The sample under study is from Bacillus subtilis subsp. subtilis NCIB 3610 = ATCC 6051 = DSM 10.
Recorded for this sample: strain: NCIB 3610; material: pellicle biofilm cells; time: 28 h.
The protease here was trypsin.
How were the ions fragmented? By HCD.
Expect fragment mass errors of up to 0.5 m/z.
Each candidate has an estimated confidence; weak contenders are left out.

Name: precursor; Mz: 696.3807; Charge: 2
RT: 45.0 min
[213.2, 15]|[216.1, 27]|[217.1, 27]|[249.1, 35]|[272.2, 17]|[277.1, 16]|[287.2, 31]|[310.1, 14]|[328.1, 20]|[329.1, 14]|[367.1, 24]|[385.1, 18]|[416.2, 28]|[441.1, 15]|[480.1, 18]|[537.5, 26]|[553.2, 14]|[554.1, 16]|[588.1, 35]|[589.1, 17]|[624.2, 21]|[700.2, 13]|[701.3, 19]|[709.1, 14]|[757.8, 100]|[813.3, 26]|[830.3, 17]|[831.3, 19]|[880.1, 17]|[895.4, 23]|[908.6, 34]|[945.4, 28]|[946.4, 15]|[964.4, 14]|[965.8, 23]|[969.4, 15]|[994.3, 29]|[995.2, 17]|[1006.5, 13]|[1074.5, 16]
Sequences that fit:
1. SQAVEVANLLYGK: 90%
Modifications: none
Precursor mass error: +0.9 ppm
Bonds covered: 5 of 12
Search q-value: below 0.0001
Protein's organism: Bacillus subtilis
Neutral mass: 1390.747 Da
Peak annotations:
- b2, 216.1
- b3, 287.2
- y3, 367.1
- y4, 480.1
- y10++, 553.2
- b9-NH3, 895.4
- y9, 1006.5